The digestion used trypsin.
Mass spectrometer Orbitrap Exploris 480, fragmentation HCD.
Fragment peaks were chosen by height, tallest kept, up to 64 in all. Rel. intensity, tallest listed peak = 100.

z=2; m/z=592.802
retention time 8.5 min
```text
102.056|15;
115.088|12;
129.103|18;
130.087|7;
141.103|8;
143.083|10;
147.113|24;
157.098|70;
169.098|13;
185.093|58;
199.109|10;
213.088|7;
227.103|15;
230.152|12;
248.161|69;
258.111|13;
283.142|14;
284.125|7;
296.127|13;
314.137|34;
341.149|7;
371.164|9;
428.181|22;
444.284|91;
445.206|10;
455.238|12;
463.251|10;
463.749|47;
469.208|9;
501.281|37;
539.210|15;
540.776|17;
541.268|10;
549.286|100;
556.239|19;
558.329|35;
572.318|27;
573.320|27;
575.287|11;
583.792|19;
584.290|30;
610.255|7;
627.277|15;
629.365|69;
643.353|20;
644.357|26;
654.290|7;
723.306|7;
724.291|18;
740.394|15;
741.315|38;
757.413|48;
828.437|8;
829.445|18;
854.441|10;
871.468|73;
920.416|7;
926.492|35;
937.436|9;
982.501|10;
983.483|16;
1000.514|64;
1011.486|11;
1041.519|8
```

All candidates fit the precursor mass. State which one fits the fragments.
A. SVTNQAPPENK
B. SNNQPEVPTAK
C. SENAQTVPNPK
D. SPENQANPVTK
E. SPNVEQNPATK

Select D (SPENQANPVTK). Matches (b and y ions) = 2 for A, 3 for B, 2 for C, 15 for D and 6 for E.

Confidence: 99%
Peak annotations: 102.056 -> immonium E, 129.103 -> y1-H2O, 130.087 -> y1-NH3, 147.113 -> y1, 157.098 -> a2, 185.093 -> b2, 199.109 -> int(PE-CO), 227.103 -> int(PE), 230.152 -> y2-H2O, 248.161 -> y2, 283.142 -> int(ANP), 296.127 -> b3-H2O, 314.137 -> b3, 341.149 -> int(PEN), 428.181 -> b4, 444.284 -> y4, 469.208 -> int(PENQ), 539.210 -> b5-NH3, 540.776 -> y10-NH3++, 549.286 -> y10++, 556.239 -> b5, 558.329 -> y5, 583.792 -> parent-H2O++, 584.290 -> parent-NH3++, 610.255 -> b6-NH3, 627.277 -> b6, 629.365 -> y6, 654.290 -> int(PENQAN), 723.306 -> b7-H2O, 724.291 -> b7-NH3, 740.394 -> y7-NH3, 741.315 -> b7, 854.441 -> y8-NH3, 871.468 -> y8, 920.416 -> b9-NH3, 937.436 -> b9, 982.501 -> y9-H2O, 983.483 -> y9-NH3, 1000.514 -> y9